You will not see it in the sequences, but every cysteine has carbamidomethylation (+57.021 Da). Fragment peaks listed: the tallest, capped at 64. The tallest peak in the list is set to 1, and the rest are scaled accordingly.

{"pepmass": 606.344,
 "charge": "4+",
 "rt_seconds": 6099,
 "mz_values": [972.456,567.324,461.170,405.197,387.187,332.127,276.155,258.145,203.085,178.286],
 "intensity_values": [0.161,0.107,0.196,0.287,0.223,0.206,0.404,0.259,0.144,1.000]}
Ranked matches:
#1 LLPLVAAATAAFLVVACSSPTPPR	0.60
Neutral mass: 2421.347 Da
Matched peaks: {"y5": 567.324, "y9": 972.456}

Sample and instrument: Species sampled: Escherichia coli. Anti-FLAG pulldown with TEV elution; sulfo-SDA crosslinking (50-1000 µM) with UV stimulation at 365 nm; LysC/trypsin digestion; Superdex peptide SEC fractionation; nanoLC on 50 cm EASY-Spray C18; Orbitrap Fusion Lumos DDA with HCD; xiSEARCH. Recorded for this sample: run type: fraction series; strain: K12; material: affinity pull-down eluate from cell lysate; genotype: SPA-tagged nusG; treatment: anti-FLAG pull-down, bait NusG; extract: sulfo-SDA crosslinked tryptic peptides, peptide size exclusion fraction; fraction: SEC fraction 06. Enzyme used for proteolysis: trypsin. Measurements were performed with Orbitrap Fusion Lumos as the instrument.